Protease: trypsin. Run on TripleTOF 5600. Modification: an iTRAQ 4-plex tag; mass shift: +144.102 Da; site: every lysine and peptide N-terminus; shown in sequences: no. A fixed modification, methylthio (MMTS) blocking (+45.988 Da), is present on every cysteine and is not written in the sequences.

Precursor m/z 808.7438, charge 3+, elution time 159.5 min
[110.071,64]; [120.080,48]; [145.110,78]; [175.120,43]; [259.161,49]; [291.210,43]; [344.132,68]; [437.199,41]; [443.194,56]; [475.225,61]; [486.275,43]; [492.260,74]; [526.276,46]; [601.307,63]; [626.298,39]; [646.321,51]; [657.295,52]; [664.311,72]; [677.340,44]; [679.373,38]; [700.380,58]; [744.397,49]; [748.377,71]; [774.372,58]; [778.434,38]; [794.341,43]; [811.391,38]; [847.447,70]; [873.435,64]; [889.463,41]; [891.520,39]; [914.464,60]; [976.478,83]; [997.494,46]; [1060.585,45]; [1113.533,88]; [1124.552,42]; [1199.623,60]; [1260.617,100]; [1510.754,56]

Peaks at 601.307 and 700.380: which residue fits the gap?
Taking the difference yields 99.073, in agreement with valine (V), residue mass 99.068.

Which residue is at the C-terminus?
Arginine, R.

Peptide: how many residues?
A total of 20 residues.

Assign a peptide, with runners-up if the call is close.
LPMDVVDHLFHEVAANPGYR (99%)

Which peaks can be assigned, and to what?
110.071: Imm-H | 120.080: Imm-F | 145.110: intact tag | 175.120: y1 | 344.132: int PMD | 475.225: y4-17 | 492.260: y4 | 526.276: b8^2 | 601.307: b4 | 657.295: int PMDVVD | 677.340: y6 | 700.380: b5 | 748.377: y7 | 847.447: y8 | 914.464: b7 | 976.478: y9 | 1113.533: y10 | 1260.617: y11 | 1510.754: y13

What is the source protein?
3-isopropylmalate dehydratase small subunit (leuD, B5ENJ2), residues 124 to 143.

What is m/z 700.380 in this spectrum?
The ion b5 gives the peak at m/z 700.380; it corresponds to the first 5 residues (LPMDV), charge 1+.

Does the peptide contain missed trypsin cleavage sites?
It has none.